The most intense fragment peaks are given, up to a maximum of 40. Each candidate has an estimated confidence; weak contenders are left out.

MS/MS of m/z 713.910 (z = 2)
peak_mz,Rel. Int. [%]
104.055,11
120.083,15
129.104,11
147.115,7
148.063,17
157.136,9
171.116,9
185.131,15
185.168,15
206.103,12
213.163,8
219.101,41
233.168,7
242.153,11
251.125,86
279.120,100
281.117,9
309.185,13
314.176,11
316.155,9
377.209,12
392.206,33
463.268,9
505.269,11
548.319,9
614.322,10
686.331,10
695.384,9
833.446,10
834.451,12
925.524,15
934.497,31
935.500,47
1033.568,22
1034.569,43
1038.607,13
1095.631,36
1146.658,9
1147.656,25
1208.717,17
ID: IAEVVRQEIGLAE - 0.99
Chemical formula: C62H107N17O21
Share of listed intensity explained: 25%
Bonds covered: 7 of 12
From protein: Phosphoglucosamine mutase (glmM, A0A2R7ZWE5)
Protein positions: 440-452
Species: Carnobacterium divergens
Annotated peaks: 219.101 -> y2, 1095.631 -> b10, 1208.717 -> b11, 148.063 -> y1, 925.524 -> b8, 185.131 -> b2, 1038.607 -> b9, 314.176 -> b3, 242.153 -> int GLA, 548.319 -> b10++, 157.136 -> a2, 463.268 -> b8++
Probably co-isolated: MFIVTNTIQTEK/2 at m/z 712.89, with 147.115 -> y1, 279.120 -> b2, 377.209 -> y3, 392.206 -> b3, 505.269 -> y4, 833.446 -> y7, 934.497 -> y8, 1033.568 -> y9, 1146.658 -> y10

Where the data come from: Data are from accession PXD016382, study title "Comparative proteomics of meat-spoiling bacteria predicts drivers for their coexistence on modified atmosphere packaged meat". Sample details: material: bacterial cells; medium: meat simulation medium; time: exponential growth phase. Peptides were produced with trypsin as the protease. Measured on Q Exactive HF-X (HCD).